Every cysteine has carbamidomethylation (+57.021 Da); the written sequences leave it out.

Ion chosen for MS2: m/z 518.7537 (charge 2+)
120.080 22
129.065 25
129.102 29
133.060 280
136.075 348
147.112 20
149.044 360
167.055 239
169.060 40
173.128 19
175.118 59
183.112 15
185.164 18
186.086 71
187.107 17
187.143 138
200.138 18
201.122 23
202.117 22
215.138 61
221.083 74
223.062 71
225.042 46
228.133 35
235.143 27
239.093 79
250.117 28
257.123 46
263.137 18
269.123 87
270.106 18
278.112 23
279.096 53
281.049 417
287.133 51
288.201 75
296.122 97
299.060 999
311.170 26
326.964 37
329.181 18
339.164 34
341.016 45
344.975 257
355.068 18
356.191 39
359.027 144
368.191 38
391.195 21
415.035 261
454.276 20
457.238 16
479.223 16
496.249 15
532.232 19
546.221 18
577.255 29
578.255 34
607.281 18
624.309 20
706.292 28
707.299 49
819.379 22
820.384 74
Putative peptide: GQTVQQVYN
Match confidence: fairly high, 95%
Elemental formula: C44H69N13O16; Precursor mass error: -5.5 ppm; Backbone bonds with an ion: 4 of 8; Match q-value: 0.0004; Neutral mass: 1035.493 Da; Specificity: one end was not made by the enzyme; Order not shown by the fragments: G1-Q2, V4-V7
Peaks accounted for: y(1) 133.060 | imm. Y 136.075 | b(2)-NH3 169.060 | b(2) 186.086 | b(3)-H2O 269.123 | b(3)-NH3 270.106 | y(2)-H2O 278.112 | y(2)-NH3 279.096 | b(3) 287.133 | y(2) 296.122 | int QTV-H2O 311.170 | int QTV 329.181 | int VQQ 356.191 | b(4)-H2O 368.191 | int QVY 391.195 | int QTVQ 457.238 | b(5)-H2O 496.249 | b(6)-H2O 624.309

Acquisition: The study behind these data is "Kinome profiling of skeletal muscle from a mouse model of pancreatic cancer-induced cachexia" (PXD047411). Sampled organism(s): Mus musculus. The protease used was trypsin. Precursors were fragmented using HCD; instrument: Q Exactive HF.